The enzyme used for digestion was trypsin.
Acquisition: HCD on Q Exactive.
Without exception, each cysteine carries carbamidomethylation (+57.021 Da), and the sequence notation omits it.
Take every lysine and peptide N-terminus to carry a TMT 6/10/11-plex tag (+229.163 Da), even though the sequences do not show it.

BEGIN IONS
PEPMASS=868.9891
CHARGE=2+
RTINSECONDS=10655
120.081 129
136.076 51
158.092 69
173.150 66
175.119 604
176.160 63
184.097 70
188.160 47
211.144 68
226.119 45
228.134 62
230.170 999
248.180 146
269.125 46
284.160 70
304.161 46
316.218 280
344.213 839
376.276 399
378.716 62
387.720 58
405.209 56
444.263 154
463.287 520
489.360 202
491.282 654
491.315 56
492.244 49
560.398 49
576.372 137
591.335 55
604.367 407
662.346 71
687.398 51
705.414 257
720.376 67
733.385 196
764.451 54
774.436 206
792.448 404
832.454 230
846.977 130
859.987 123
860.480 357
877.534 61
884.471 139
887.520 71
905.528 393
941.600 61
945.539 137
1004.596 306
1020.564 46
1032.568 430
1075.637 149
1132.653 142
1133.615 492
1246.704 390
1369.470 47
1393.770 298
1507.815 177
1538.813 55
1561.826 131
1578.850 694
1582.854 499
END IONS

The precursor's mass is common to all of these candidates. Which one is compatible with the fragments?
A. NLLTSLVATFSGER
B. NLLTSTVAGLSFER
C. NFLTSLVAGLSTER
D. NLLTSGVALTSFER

Best fit: C
Matched fragment ions of the b and y series: 4 for A, 4 for B, 21 for C and 4 for D.

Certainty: firm, 99%
Labelled peaks:
175.12 → y1
304.16 → y2
405.21 → y3
492.24 → y4
662.35 → y6
733.39 → y7
832.45 → y8
945.54 → y9
1032.57 → y10
1133.62 → y11
1246.70 → y12
1393.77 → y13
344.21 → b1
491.28 → b2
604.37 → b3
705.41 → b4
792.45 → b5
905.53 → b6
1004.60 → b7
1075.64 → b8
1132.65 → b9
158.09 → y1-NH3
687.40 → b4-H2O
774.44 → b5-H2O
887.52 → b6-H2O
316.22 → a1
463.29 → a2
576.37 → a3
764.45 → a5
877.53 → a6
859.99 → prec-H2O 2+
860.48 → prec-NH3 2+
228.13 → internal VAG
120.08 → immonium F
230.17 → intact tag